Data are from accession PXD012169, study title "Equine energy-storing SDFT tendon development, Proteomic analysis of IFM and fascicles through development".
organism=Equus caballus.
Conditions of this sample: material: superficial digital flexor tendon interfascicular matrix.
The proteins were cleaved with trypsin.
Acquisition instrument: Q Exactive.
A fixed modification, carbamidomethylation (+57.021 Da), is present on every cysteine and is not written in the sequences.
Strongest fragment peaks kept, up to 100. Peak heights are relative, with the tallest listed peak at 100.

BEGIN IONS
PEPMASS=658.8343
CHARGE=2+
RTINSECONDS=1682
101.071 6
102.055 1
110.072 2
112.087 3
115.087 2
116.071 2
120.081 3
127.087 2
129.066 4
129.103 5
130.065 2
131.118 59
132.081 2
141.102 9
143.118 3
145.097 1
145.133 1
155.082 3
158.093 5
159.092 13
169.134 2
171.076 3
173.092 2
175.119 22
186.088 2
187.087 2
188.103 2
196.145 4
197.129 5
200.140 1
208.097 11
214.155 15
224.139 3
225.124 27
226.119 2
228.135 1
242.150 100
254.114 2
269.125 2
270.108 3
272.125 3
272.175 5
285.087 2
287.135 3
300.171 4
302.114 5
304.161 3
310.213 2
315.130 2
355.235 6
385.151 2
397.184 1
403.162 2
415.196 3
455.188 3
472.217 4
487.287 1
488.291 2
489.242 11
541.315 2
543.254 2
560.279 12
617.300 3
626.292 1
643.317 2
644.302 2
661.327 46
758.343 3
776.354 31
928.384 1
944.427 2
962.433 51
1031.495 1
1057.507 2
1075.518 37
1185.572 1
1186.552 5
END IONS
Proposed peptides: {"LQIWDTAGQER": "probable, 95%"}
Modifications: none
Elemental formula: C57H89N17O19
Calculated monoisotopic mass: 1315.6521 Da
Bonds covered: 8 of 10
Order not shown by the fragments: L1-Q2, G8-Q9
Annotation: b_2 at 242.150, y_8 at 962.433, y_6 at 661.327, y_9 at 1075.518, y_7 at 776.354, b_2-17 at 225.124, y_1 at 175.119, a_2 at 214.155, immonium W at 159.092, y_5 at 560.279, y_4 at 489.242, b_3 at 355.235, immonium Q at 101.071, internal-IW-28 at 272.175, internal-WD at 302.114, y_10-17 at 1186.552, y_1-17 at 158.093, internal-IW at 300.171, internal-AG at 129.066, y_4-17 at 472.217, immonium R-17 at 112.087, internal-TA-18 at 155.082, y_2 at 304.161, y_2-17 at 287.135, y_7-18 at 758.343, b_2-18 at 224.139, y_3-17 at 415.196, y_8-18 at 944.427, internal-GQ at 186.088, y_6-17 at 644.302, internal-WDT at 403.162, internal-TA at 173.092, y_6-18 at 643.317, y_5-17 at 543.254, b_4 at 541.315, internal-GQE at 315.130, y_9-18 at 1057.507, internal-WDT-18 at 385.151, immonium E at 102.055, y_10-18 at 1185.572, internal-TA-28 at 145.097